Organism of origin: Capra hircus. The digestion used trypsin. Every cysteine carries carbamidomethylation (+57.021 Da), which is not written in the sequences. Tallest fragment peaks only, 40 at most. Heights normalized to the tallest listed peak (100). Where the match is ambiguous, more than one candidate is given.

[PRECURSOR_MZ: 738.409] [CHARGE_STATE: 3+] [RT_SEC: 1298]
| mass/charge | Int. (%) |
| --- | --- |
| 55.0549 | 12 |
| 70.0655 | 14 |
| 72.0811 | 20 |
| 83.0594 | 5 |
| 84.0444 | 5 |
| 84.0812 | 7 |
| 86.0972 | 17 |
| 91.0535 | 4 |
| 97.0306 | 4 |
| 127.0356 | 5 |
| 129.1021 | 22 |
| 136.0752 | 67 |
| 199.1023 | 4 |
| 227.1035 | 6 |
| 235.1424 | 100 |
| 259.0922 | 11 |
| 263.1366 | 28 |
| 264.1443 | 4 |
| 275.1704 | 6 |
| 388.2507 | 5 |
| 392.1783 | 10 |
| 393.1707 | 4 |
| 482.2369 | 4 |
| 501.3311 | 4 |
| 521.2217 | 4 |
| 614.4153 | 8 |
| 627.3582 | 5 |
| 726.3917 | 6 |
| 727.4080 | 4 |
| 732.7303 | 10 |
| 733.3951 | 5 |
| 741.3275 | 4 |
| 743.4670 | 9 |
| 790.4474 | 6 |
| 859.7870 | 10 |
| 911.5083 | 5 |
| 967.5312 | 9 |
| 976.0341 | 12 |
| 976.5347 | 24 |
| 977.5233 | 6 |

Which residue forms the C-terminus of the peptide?
The residue is lysine (K).

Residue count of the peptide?
Peptide length = 19 residues.

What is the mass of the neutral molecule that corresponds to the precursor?
Evaluating 3 × (m/z − 1.00728) gives 2212.205 Da.

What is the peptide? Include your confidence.
YVEELKPTPEGNLEILLQK
Confidence in the match: firm, 99%

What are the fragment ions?
275.17: y2 | 388.25: y3 | 501.33: y4 | 614.42: y5 | 743.47: y6 | 627.36: y11++ | 726.39: y13++ | 790.45: y14++ | 911.51: y16++ | 976.03: y17++ | 263.14: b2 | 392.18: b3 | 521.22: b4 | 129.10: y1-H2O | 967.53: y17-NH3++ | 235.14: a2 | 732.73: precursor-NH3+++ | 259.09: int. EE | 70.07: immonium P | 72.08: immonium V | 84.04: immonium E-H2O | 84.08: immonium K-NH3 | 86.10: immonium L/I | 136.08: immonium Y | 976.53: y17++ M+1

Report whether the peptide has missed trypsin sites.
None present.